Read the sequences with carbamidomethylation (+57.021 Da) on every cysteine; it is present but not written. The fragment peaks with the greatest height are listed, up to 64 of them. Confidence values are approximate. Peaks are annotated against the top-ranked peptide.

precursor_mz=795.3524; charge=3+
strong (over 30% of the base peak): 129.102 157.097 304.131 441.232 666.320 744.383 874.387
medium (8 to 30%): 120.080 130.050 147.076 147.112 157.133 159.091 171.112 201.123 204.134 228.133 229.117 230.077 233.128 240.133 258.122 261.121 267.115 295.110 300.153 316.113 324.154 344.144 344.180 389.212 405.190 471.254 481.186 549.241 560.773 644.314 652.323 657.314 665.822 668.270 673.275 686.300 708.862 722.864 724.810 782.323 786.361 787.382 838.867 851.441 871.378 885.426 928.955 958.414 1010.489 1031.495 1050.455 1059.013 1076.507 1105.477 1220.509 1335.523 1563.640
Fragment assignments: 147.112 is y1 +K, 204.134 is y2 +G, 389.212 is y4 +GQ, 549.241 is y5 +C, 686.300 is y6 +H, 871.378 is y8 +GQ, 958.414 is y9 +S, 1105.477 is y10 +F, 1220.509 is y11 +D, 1335.523 is y12 +D, 668.270 is y12++, 724.810 is y13++ +L, 1563.640 is y14 +D, 782.323 is y14++, 838.867 is y15++ +I, 874.387 is y16++ +A, 157.097 is b2 +GV, 304.131 is b3 +M[Oxidation], 240.133 is b3-CH4SO, 644.314 is b6-CH4SO, 1031.495 is b9-H2O, 129.102 is a2, 300.153 is internal-AID, 344.144 is internal-DLD, 405.190 is internal-FWA, 481.186 is internal-M[Oxidation]FW, 120.080 is imm. F, 159.091 is imm. W
Hits:
1. GVM[Oxidation]FWAIDLDDFSGQHCGQGK, probability 0.99
PTMs: oxidation on M3 | Calculated monoisotopic mass: 2383.0362 Da | Precursor mass error: -0.3 ppm | Explained intensity: 44% | Backbone bonds with an ion: 16 of 20 | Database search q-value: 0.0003 | Observed mass: 2383.035 Da

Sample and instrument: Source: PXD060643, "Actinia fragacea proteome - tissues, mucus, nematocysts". The sample was prepared from Actinia fragacea. Recorded for this sample: extract: SDT buffer protein extract, trypsin digest. The peptides result from digestion with trypsin. Data were collected on Q Exactive HF.